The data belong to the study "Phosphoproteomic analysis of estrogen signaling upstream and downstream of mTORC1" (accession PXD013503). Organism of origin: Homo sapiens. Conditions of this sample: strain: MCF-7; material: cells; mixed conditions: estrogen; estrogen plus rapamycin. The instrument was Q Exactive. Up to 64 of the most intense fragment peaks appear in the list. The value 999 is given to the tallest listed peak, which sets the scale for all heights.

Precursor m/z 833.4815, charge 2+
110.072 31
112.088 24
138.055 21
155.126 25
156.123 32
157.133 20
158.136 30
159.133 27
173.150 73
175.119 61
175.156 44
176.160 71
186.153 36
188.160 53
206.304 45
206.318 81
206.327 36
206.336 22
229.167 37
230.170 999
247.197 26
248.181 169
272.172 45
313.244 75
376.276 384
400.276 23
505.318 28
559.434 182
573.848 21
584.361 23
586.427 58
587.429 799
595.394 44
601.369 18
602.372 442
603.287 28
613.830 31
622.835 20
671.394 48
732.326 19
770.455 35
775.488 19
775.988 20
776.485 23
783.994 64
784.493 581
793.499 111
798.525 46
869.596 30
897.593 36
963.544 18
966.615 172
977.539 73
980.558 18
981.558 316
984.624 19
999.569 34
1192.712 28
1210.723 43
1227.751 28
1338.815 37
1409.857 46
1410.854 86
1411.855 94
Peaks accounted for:
376.28,y1 +K[TMT6plex]
505.32,y2 +E
602.37,y3 +P
587.43,b1 +[TMT6plex]-K[TMT6plex]
798.53,b3 +PN
897.59,b4 +V
584.36,y3-H2O
671.39,y4-H3PO4
770.46,y5-H3PO4
981.56,y7-H3PO4
966.62,b5-H3PO4
1192.71,b7-H3PO4
559.43,a1
869.60,a4
784.49,p-H3PO4++
230.17,tag ion
Putative peptide: [TMT6plex]-K[TMT6plex]PNVS[Phospho]PEK[TMT6plex]
Confidence: near certain, 99%
Close rivals: none close
PTMs: a TMT 6/10/11-plex tag on the N-terminus, a TMT 6/10/11-plex tag on K1, phosphorylation on S5 and a TMT 6/10/11-plex tag on K8; Chemical formula: C63[13C]12H128N14[15N]3O22P; Mass error: +0.8 ppm; Intensity explained: 67%; Protein's organism: Homo sapiens